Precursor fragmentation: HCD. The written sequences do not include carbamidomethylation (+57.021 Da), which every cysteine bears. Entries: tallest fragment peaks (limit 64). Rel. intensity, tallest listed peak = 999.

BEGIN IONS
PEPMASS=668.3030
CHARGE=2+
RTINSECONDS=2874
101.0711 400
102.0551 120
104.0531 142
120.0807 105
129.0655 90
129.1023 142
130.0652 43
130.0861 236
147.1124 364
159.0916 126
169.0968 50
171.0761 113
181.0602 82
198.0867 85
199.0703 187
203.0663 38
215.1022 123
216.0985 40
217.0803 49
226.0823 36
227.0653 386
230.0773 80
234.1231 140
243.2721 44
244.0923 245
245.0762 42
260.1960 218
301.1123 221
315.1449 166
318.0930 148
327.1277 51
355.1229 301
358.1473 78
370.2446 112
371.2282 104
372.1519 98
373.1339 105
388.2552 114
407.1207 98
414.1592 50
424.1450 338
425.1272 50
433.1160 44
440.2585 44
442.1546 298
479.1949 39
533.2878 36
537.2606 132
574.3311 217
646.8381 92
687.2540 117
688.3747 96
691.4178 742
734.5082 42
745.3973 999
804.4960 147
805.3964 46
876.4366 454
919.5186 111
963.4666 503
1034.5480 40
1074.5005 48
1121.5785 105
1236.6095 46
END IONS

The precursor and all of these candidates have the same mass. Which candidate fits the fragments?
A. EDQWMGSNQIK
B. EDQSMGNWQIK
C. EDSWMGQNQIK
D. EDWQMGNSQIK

Best fit: B

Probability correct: 99%
Assignments: 147.1124 [y1+ +K]; 260.1960 [y2+ +I]; 388.2552 [y3+ +Q]; 574.3311 [y4+ +W]; 688.3747 [y5+ +N]; 745.3973 [y6+ +G]; 876.4366 [y7+ +M]; 963.4666 [y8+ +S]; 245.0762 [b2+ +ED]; 373.1339 [b3+ +Q]; 129.1023 [y1-H2O+]; 130.0861 [y1-NH3+]; 370.2446 [y3-H2O+]; 371.2282 [y3-NH3+]; 1074.5005 [y9-NH3+]; 537.2606 [y9-H2O++]; 227.0653 [b2-H2O+]; 355.1229 [b3-H2O+]; 442.1546 [b4-H2O+]; 102.0551 [a1+]; 217.0803 [a2+]; 198.0867 [int QS-H2O]; 216.0985 [int QS]; 244.0923 [int DQ]; 315.1449 [int WQ]; 358.1473 [int GNW]; 101.0711 [imm(Q)]; 104.0531 [imm(M)]; 159.0916 [imm(W)]